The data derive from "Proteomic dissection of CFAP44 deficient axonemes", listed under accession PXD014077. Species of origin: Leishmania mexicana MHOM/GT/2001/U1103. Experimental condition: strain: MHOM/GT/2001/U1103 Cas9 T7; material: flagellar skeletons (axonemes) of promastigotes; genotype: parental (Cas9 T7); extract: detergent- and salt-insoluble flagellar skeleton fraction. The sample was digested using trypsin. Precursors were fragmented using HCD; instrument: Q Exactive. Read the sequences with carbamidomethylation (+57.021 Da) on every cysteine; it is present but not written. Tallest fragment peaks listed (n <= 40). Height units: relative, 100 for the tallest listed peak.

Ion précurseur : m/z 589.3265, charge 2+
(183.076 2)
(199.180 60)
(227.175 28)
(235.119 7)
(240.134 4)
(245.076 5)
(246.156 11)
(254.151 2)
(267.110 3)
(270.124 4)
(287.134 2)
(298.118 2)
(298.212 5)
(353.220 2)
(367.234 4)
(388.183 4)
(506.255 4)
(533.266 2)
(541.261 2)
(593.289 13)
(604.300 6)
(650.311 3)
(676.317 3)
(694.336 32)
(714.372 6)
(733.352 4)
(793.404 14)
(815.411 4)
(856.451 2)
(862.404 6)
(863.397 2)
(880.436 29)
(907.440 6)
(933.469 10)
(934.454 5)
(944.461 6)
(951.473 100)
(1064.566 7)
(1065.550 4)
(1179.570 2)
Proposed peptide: IIASVTSTTER
Probability correct: 99%
Mods: none
Calculated mass: 1176.6350 Da
Protein: Dynein heavy chain (LMXM_14_1060, E9APV2)
Protein positions: 623-633
Organism: Leishmania mexicana
Order taken from the database: T8-R11
Ion assignments: y9 951.473, a2 199.180, y6 694.336, y8 880.436, b2 227.175, y7 793.404, y5 593.289, y9-H2O 933.469, y10 1064.566, b3 298.212, y9-NH3 934.454, y3-NH3 388.183, y4 506.255, b4-H2O 367.234, y2-NH3 287.134